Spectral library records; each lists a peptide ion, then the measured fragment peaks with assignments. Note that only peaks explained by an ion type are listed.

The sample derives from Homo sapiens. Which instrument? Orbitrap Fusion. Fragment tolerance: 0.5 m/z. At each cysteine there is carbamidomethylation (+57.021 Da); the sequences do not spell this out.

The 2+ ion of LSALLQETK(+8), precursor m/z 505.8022
137.1 = 556 <y1-H2O>
155.1 = 331 <y1>
173.1 = 1000 <a2>
183.1 = 631 <b2-H2O>
201.2 = 570 <b2>
238.1 = 76 <y2-H2O>
254.1 = 560 <b3-H2O>
256.1 = 463 <y2>
272.2 = 428 <b3>
357.3 = 76 <a4>
367.2 = 360 <b4-H2O or y3-H2O>
385.2 = 446 <y3 or b4>
495.3 = 244 <y4-H2O>
513.3 = 486 <y4>
514.3 = 122 <y4 iso1>
626.4 = 789 <y5>
627.3 = 245 <y5 iso1>
739.5 = 442 <y6>
740.4 = 187 <y6 iso1>
792.5 = 72 <y7-H2O>
810.4 = 567 <y7>
811.4 = 292 <y7 iso1>
879.5 = 89 <y8-H2O>
880.5 = 101 <y8-NH3>
897.5 = 650 <y8>
898.5 = 399 <y8 iso1>
Confidence: confident

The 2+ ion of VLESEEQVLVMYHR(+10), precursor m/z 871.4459
185.1 = 1000 <y1 or a2>
213.2 = 518 <b2>
322.2 = 191 <y2>
342.1 = 229 <b3>
485.2 = 375 <y3>
540.2 = 102 <b5-H2O>
616.3 = 634 <y4>
617.3 = 151 <y4 iso1>
698.4 = 202 <y5-NH3>
715.3 = 493 <y5>
716.3 = 187 <y5 iso1>
797.4 = 181 <b7-H2O>
815.5 = 108 <b7>
828.5 = 795 <y6>
829.5 = 233 <y6 iso1>
862.4 = 173 <p-H2O^2>
927.5 = 598 <y7>
928.5 = 228 <y7 iso1>
1055.5 = 419 <y8>
1056.5 = 168 <y8 iso1>
1184.5 = 522 <y9>
1185.6 = 285 <y9 iso1>
1313.6 = 216 <y10>
1314.6 = 137 <y10 iso1>
1400.7 = 461 <y11>
1401.6 = 328 <y11 iso1>
1529.6 = 311 <y12>
1530.6 = 251 <y12 iso1>
Confidence: confident

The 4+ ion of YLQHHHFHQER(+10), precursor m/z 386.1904
136.1 = 1000 <imm Y>
167.1 = 91 <y1-H2O>
185.1 = 170 <y1>
249.1 = 186 <a2>
290.2 = 120 <y4^2>
314.2 = 76 <y2>
379.8 = 85 <y8^3>
425.1 = 94 <y3-NH3>
432.4 = 124 <y6^2>
442.2 = 226 <y3>
500.8 = 83 <y7^2>
542.2 = 45 <b4>
579.3 = 199 <y4>
580.1 = 44 <y4 iso1>
726.4 = 178 <y5>
727.2 = 63 <y5 iso1>
863.3 = 161 <y6>
864.4 = 89 <y6 iso1>
Confidence: confident